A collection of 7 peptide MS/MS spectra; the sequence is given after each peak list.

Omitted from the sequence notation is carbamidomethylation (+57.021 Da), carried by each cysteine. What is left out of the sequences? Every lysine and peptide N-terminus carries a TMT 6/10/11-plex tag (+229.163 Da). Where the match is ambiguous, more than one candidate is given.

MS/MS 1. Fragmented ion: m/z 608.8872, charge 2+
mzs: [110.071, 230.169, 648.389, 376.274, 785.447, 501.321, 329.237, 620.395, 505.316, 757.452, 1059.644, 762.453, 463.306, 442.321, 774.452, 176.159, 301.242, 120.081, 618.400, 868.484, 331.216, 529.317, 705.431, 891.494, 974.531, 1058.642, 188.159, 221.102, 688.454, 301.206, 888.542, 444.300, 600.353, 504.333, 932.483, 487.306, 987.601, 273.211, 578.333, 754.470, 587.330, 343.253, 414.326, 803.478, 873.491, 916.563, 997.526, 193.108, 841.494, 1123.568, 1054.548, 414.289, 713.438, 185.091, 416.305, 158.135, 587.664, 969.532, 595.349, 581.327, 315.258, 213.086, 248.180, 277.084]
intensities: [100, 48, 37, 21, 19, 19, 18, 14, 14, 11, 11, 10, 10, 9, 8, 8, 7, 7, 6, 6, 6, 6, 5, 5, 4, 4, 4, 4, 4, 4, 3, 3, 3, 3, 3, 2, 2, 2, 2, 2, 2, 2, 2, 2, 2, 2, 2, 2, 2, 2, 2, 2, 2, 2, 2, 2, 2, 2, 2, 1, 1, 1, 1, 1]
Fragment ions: 376.274 (y1); 463.306 (y2); 578.333 (y3); 774.452 (y5); 329.237 (b1); 442.321 (b2); 301.242 (a1); 414.326 (a2); 230.169 (cleaved tag)
Best candidate: VIPVDSK via the M+1 peak
Reliability: probable
Mods: only the fixed ones | Molecular formula: C50[13C]8H100N10[15N]2O15 | Monoisotopic mass: 1214.7640 Da | From protein: Uncharacterized protein (NEMVEDRAFT_v1g197215, A7RHI9)

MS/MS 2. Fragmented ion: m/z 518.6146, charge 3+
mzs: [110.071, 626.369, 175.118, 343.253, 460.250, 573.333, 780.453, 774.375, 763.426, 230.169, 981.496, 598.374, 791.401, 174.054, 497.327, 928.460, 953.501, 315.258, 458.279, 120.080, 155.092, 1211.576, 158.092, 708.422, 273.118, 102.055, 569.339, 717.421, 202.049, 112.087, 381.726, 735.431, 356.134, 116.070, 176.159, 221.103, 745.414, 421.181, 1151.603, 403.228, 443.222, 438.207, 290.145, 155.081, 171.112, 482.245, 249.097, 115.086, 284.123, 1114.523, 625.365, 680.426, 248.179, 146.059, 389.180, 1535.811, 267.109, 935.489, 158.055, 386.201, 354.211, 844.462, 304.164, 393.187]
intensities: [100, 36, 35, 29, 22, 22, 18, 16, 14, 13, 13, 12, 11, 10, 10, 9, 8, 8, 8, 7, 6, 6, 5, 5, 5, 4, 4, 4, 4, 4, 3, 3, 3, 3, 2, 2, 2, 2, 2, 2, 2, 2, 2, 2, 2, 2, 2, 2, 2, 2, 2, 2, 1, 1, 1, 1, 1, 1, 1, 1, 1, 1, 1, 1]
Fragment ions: 175.118 (y1); 290.145 (y2); 403.228 (y3); 460.250 (y4); 573.333 (y5); 791.401 (y6); 928.460 (y7); 1114.523 (y9); 1211.576 (y10); 343.253 (b1); 497.327 (b3); 626.369 (b4); 763.426 (b5); 981.496 (b6); 1151.603 (b8); 158.092 (y1-17); 273.118 (y2-17); 386.201 (y3-17); 443.222 (y4-17); 774.375 (y6-17); 745.414 (b5-18); 482.245 (b6-18^2+); 315.258 (a1); 598.374 (a4); 735.431 (a5); 953.501 (a6); 155.081 (PG internal); 171.112 (LG internal); 249.097 (EH-18 internal); 267.109 (EH internal); 284.123 (PGE internal); 356.134 (HW[+31.9898] internal); 389.180 (W[+31.9898]LG internal); 421.181 (PGEH internal); 102.055 (immonium E); 110.071 (immonium H); 112.087 (immonium R-17); 230.169 (cleaved tag)
Best candidate: LPGEHW[+31.9898]LGLDR
Reliability: probable
Mods: dioxidation on W6 | Molecular formula: C67[13C]4H109N18[15N]O20 | Monoisotopic mass: 1552.8201 Da | From protein: Fibrinogen C-terminal domain-containing protein (NEMVEDRAFT_v1g123220, A7SLX6)

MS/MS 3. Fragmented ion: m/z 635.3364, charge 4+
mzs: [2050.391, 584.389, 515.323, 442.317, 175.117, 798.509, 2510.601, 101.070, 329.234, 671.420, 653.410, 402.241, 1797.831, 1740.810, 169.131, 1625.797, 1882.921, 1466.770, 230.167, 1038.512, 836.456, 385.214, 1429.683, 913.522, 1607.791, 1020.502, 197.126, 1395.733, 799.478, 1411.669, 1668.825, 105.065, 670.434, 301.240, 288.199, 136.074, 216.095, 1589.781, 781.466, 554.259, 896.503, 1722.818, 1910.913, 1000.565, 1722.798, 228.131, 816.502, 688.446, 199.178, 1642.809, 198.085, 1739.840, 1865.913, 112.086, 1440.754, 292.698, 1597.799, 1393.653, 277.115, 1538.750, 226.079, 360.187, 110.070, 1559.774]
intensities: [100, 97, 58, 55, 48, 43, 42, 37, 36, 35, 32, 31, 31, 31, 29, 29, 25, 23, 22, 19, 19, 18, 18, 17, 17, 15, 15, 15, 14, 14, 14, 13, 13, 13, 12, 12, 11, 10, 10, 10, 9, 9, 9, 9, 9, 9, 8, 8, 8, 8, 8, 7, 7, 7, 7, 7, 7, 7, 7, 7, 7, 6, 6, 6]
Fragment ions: 175.117 (y1); 288.199 (y2); 402.241 (y3); 515.323 (y4); 798.509 (y7); 1000.565 (y9); 1429.683 (y12); 1739.840 (y15); 329.234 (b1); 442.317 (b2); 584.389 (b4); 671.420 (b5); 799.478 (b6); 913.522 (b7); 1538.750 (b12); 1625.797 (b13); 1740.810 (b14); 1797.831 (b15); 1910.913 (b16); 385.214 (y3-17); 1411.669 (y12-18); 1722.818 (y15-17); 653.410 (b5-18); 781.466 (b6-18); 1722.798 (b14-18); 301.240 (a1); 1597.799 (a13); 1882.921 (a16); 169.131 (PV-28 internal); 197.126 (PV internal); 198.085 (SQ-18 internal); 216.095 (SQ internal); 228.131 (LN internal); 360.187 (PVY internal); 101.070 (immonium Q); 112.086 (immonium R-17); 136.074 (immonium Y); 230.167 (cleaved tag)
Best candidate: VIAASQNPVYLDSDGLLLNLR with a calcium ion in place of two protons (+37.947 Da) (unlocalised)
Reliability: probable
From protein: Prohibitin (NEMVEDRAFT_v1g242223, A7S1L7)

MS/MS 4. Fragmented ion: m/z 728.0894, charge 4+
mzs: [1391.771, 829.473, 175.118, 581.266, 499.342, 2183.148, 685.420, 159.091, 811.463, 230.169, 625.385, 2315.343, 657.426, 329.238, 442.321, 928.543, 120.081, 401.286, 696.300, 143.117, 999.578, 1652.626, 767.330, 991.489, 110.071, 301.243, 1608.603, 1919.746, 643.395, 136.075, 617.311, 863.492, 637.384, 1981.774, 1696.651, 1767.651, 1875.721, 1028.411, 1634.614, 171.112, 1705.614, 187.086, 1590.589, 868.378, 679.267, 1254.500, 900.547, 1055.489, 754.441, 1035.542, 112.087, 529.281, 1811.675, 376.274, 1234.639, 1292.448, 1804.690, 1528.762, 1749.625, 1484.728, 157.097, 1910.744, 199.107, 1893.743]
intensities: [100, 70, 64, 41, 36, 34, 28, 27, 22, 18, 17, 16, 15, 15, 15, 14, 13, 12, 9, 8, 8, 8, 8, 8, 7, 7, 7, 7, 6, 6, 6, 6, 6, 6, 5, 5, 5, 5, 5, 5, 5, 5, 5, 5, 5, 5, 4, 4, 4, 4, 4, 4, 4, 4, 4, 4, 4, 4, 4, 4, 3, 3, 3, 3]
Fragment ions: 175.118 (y1); 581.266 (y5); 767.330 (y7); 868.378 (y8); 1028.411 (y9); 1292.448 (y11); 1696.651 (y15); 1811.675 (y16); 1910.744 (y17); 329.238 (b1); 442.321 (b2); 499.342 (b3); 685.420 (b4); 829.473 (b6); 928.543 (b7); 999.578 (b8); 679.267 (y6-17); 1893.743 (y17-17); 754.441 (b5-18); 811.463 (b6-18); 301.243 (a1); 657.426 (a4); 900.547 (a7); 143.117 (LG-28 internal); 157.097 (GV internal); 171.112 (LG internal); 112.087 (immonium R-17); 120.081 (immonium F); 136.075 (immonium Y); 159.091 (immonium W); 230.169 (cleaved tag)
Best candidate: VLGWSGVAVDGTFVPECTADGGYER and a potassium ion in place of a proton (+37.956 Da), position not fixed by the fragments
Reliability: probable
From protein: Thyroglobulin type-1 domain-containing protein (NEMVEDRAFT_v1g107555, A7S7B6)

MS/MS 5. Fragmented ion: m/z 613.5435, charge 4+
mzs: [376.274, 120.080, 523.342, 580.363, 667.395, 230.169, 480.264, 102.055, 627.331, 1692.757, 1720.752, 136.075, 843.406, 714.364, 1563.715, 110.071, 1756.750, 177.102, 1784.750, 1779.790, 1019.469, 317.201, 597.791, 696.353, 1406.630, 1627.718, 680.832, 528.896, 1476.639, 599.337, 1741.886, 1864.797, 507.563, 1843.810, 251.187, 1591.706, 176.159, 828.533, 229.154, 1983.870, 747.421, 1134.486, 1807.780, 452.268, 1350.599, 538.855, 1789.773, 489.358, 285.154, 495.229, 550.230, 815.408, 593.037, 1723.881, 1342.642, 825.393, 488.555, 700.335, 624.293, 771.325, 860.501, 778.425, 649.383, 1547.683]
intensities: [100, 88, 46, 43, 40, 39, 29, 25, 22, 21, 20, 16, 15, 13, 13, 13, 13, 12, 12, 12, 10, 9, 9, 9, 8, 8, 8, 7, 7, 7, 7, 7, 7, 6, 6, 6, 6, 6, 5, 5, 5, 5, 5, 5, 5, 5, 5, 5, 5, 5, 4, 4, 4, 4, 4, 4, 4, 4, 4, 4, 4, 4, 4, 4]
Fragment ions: 376.274 (y1); 523.342 (y2); 580.363 (y3); 667.395 (y4); 624.293 (y10^2+); 680.832 (y11^2+); 317.201 (b1); 480.264 (b2); 627.331 (b3); 714.364 (b4); 843.406 (b5); 1784.750 (b14); 649.383 (y4-18); 778.425 (y5-18); 1720.752 (y14-17); 1807.780 (y15-17); 696.353 (b4-18); 825.393 (b5-18); 1406.630 (b10-64); 452.268 (a2); 599.337 (a3); 815.408 (a5); 102.055 (immonium E); 120.080 (immonium F); 136.075 (immonium Y); 230.169 (cleaved tag)
Best candidate: SYFSEM[+15.9949]TLLDGGAESGFK with a potassium ion in place of a proton (+37.956 Da); the site is not settled
Reliability: probable
From protein: Gelsolin-like domain-containing protein (NEMVEDRAFT_v1g243391, A7S7K4)

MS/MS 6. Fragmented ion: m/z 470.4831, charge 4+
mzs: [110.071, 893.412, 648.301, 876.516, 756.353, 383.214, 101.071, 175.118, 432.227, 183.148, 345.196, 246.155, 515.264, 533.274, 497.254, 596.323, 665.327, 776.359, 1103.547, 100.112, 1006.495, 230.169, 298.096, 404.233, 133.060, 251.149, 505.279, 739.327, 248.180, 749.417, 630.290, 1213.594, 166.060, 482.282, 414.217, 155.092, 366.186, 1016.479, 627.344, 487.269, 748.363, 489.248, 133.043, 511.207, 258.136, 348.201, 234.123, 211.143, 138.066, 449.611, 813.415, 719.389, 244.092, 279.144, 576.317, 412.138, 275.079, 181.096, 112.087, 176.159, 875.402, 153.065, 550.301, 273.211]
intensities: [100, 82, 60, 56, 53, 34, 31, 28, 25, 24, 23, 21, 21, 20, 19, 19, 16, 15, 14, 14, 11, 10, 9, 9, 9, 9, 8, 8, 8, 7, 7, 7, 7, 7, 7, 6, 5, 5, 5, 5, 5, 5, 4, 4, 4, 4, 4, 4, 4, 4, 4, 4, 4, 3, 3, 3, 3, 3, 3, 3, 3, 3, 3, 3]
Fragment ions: 175.118 (y1); 246.155 (y2); 383.214 (y3); 482.282 (y4); 596.323 (y5); 756.353 (y6); 893.412 (y7); 1006.495 (y8); 1103.547 (y9); 345.196 (b1); 432.227 (b2); 533.274 (b3); 648.301 (b4); 776.359 (b5); 366.186 (y3-17); 739.327 (y6-17); 414.217 (b2-18); 515.264 (b3-18); 630.290 (b4-18); 404.233 (a2); 505.279 (a3); 748.363 (a5); 183.148 (PI-28 internal); 211.143 (PI internal); 244.092 (DQ internal); 251.149 (IH internal); 275.079 (CN internal); 298.096 (HC internal); 348.201 (PIH internal); 412.138 (HCN internal); 511.207 (HCNV internal); 101.071 (immonium Q); 110.071 (immonium H); 112.087 (immonium R-17); 133.043 (immonium C(cam)); 230.169 (cleaved tag)
Best candidate: DSTDQPIHCNVHAR
Reliability: secure
Mods: only the fixed ones | Molecular formula: C74[13C]4H124N25[15N]O26S | Monoisotopic mass: 1877.9005 Da | From protein: Uncharacterized protein (NEMVEDRAFT_v1g211071, A7SEL3)

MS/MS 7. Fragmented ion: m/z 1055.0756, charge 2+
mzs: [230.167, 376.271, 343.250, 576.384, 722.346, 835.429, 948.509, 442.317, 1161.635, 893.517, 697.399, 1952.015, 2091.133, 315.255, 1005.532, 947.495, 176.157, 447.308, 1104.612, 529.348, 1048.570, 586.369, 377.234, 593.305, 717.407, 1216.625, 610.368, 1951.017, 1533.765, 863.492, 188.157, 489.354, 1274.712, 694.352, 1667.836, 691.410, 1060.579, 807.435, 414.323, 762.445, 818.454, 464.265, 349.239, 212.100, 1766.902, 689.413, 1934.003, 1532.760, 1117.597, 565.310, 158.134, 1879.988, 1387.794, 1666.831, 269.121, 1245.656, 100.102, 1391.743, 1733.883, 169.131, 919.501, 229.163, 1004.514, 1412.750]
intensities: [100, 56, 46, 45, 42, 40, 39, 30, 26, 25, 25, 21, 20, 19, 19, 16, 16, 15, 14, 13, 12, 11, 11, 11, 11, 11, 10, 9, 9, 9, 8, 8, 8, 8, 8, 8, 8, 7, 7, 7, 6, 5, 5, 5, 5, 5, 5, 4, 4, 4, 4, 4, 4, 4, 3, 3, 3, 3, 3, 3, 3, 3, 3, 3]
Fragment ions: 376.271 (y1); 489.354 (y2); 576.384 (y3); 691.410 (y4); 762.445 (y5); 863.492 (y6); 1048.570 (y8); 1391.743 (y11); 1666.831 (y14); 343.250 (b1); 442.317 (b2); 529.348 (b3); 586.369 (b4); 717.407 (b5); 818.454 (b6); 947.495 (b7); 1060.579 (b8); 1117.597 (b9); 1245.656 (b10); 1532.760 (b13); 315.255 (a1); 414.323 (a2); 689.413 (a5); 919.501 (a7); 230.167 (cleaved tag); 1533.765 (b13 M+1); 1667.836 (y14 M+1)
Best candidate: LVSGMTELGQTADSLK via the M+1 peak
Reliability: secure
Mods: only the fixed ones | Molecular formula: C85[13C]8H160N20[15N]2O30S | Monoisotopic mass: 2107.1601 Da | From protein: Uncharacterized protein (NEMVEDRAFT_v1g221291, A7T2A8)

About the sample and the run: Sample organism: Nematostella vectensis. Digest: trypsin. Instrument for these spectra: Q Exactive.